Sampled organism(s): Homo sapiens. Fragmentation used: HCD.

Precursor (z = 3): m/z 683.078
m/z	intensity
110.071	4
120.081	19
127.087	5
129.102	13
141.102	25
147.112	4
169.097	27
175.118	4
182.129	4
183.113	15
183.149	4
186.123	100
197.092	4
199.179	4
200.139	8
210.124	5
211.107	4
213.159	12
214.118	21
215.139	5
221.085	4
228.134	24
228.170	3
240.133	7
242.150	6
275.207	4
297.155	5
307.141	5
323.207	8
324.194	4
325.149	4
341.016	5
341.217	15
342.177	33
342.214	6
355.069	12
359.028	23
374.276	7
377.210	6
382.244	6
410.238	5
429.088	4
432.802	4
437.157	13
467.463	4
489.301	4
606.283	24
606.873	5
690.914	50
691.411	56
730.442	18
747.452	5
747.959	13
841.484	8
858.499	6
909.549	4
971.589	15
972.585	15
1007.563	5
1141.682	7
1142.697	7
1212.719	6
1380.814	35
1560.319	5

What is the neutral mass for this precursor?
From (m/z − 1.00728) × 3 we get 2046.212 Da.

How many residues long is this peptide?
19 residues long.

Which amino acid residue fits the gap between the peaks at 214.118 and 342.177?
Subtraction gives 128.059, which matches the residue mass of glutamine (Q) (128.059).

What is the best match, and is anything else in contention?
NVQVLLPAAGLLQLQDVKK
Conf.: very high, 99%

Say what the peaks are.
y1-H2O 129.102, int PA-CO 141.102, y1 147.112, int PA 169.097, a2 186.123, b2-NH3 197.092, int VQ-CO 200.139, int VL 213.159, b2 214.118, int VQ 228.134, int VK 228.170, int PAA 240.133, int LQ 242.150, y2 275.207, int PAAG 297.155, b3-NH3 325.149, int QVL 341.217, b3 342.177, y3 374.276, int PAAGL 410.238, y4 489.301, y11++ 606.873, y13++ 690.914, y13++ M+1 691.411, y6 730.442, y14++ 747.452, y7-NH3 841.484, y7 858.499, y8 971.589, y8 M+1 972.585, y10 1141.682, y11 1212.719, y13 1380.814